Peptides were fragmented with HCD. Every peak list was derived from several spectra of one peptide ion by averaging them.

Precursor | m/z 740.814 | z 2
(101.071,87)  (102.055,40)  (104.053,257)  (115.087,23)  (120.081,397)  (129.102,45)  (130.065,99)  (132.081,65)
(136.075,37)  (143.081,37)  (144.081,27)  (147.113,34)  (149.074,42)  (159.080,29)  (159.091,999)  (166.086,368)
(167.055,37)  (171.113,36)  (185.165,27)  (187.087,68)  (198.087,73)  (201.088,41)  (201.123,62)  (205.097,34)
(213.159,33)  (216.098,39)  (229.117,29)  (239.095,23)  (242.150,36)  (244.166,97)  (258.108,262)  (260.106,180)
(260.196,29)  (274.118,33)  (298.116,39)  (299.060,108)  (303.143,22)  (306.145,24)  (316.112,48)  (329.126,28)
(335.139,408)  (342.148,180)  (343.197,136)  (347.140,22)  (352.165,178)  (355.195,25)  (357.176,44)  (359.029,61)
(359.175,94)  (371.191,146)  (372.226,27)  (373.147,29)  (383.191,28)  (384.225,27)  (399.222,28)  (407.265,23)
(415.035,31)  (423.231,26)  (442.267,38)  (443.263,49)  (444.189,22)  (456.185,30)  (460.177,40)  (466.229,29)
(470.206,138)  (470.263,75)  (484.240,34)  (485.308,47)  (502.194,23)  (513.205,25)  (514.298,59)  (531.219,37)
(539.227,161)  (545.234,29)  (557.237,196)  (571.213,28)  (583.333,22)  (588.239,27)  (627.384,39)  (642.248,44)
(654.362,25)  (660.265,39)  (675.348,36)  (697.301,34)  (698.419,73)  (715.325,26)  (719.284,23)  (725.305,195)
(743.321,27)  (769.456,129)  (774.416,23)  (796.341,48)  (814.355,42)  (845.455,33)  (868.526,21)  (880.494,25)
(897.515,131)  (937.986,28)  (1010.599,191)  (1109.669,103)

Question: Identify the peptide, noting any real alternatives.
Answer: Q(-17.03)VMQSWADAEWF
Certainty: 0.99
Competing matches: none found

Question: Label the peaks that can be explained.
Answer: 159.09 imm(W), 120.08 imm(F), 166.09 y1, 258.11 ADA internal, 104.05 imm(M), 557.24 b5, 725.31 b6-H2O, 342.15 b3, 260.11 MQ internal, 352.17 y2, 539.23 b5-H2O, 470.21 b4, 359.18 VMQ internal, 101.07 imm(Q), 198.09 QS-H2O internal, 316.11 DAE internal, 796.34 b7-H2O, 814.36 b7, 201.09 AE internal, 102.06 imm(E), 460.18 SWAD internal, 216.10 QS internal, 274.12 SW internal, 373.15 WAD internal, 329.13 MQS-H2O internal, 743.32 b6, 715.33 a6, 502.19 DAEW internal, 347.14 MQS internal, 444.19 WADA internal

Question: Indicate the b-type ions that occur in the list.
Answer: b3, b4, b5, b6 and b7.

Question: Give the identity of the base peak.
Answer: The m/z 159.091 peak is imm(W), meaning the immonium ion of tryptophan.

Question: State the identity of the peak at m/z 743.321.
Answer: Ion: b6. m/z: 743.321. Corresponds to the first 6 residues (QVMQSW), charge 1+.

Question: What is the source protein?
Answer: Aconitate hydratase B (acnB, P36683), residues 145 to 156.